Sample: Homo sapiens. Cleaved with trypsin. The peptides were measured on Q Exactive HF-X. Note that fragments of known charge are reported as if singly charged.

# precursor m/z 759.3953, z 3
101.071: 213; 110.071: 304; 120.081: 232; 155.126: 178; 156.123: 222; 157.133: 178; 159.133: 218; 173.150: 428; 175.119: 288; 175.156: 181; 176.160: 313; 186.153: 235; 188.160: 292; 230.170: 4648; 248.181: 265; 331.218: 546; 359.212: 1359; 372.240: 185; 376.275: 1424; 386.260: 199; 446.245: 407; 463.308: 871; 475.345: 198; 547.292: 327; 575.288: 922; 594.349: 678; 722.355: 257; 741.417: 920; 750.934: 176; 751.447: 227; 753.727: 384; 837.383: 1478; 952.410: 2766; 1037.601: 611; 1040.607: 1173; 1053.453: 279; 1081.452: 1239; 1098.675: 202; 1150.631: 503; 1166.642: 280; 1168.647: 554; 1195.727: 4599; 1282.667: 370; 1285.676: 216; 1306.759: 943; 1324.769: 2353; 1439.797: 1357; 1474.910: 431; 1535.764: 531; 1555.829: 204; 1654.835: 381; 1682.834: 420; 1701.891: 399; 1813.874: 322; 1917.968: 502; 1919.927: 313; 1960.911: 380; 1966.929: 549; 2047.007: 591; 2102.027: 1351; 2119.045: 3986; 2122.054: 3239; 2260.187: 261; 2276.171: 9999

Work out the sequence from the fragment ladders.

The neutral mass of the precursor (m/z 759.3953, 3+) is 2275.164 Da.

y ladder, read from the C-terminal end, beginning with water plus a proton (19.018):
y1 376.275: +357.257 = K(+229.16)
y2 463.308: +87.033 = S
y3 594.349: +131.041 = M
y4 741.417: +147.068 = F
y5 1098.675: +357.258 = K(+229.16)
y6 1195.727: +97.052 = P
y7 1324.769: +129.042 = E
y8 1439.797: +115.028 = D
y10 1701.891: +262.094 = a mass that would fit D + F, or M + M
y12 1917.968: +216.077 = a mass that would fit D + T, or E + S
MH+ exceeds the last y ion by 358.20, corresponding to E with the terminal +229.16

The b-ion series, read from the N-terminus, with a start of 1.007 (one proton):
b1 359.212: +358.205 = E with the terminal +229.16
b2 446.245: +87.033 = S
b3 575.288: +129.043 = E
b4 722.355: +147.067 = F
b5 837.383: +115.028 = D
b6 952.410: +115.027 = D
b7 1081.452: +129.042 = E
b9 1535.764: +454.312 = a mass that would fit K(+229.16) + P
b10 1682.834: +147.070 = F
b11 1813.874: +131.040 = M
Interval from the last b ion to the full peptide (MH+ less H2O): 444.29 = a mass that would fit K(+229.16) + S

The peptide matched here is [+229.1629]-ESEFDDEPK[+229.1629]FMSK[+229.1629]; its mass is calculated as 2275.165 Da.

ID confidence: very strong, 99%
Fragment matches:
* 376.275 = y1
* 463.308 = y2
* 594.349 = y3
* 741.417 = y4
* 1098.675 = y5
* 1195.727 = y6
* 1324.769 = y7
* 1439.797 = y8
* 1701.891 = y10
* 1917.968 = y12
* 359.212 = b1
* 446.245 = b2
* 575.288 = b3
* 722.355 = b4
* 837.383 = b5
* 952.410 = b6
* 1081.452 = b7
* 1535.764 = b9
* 1682.834 = b10
* 1813.874 = b11
* 1306.759 = y7-H2O
* 331.218 = a1
* 547.292 = a3
* 1053.453 = a7
* 1654.835 = a10
* 753.727 = prec-NH3+++
* 2276.171 = prec
* 120.081 = immonium F
* 230.170 = intact tag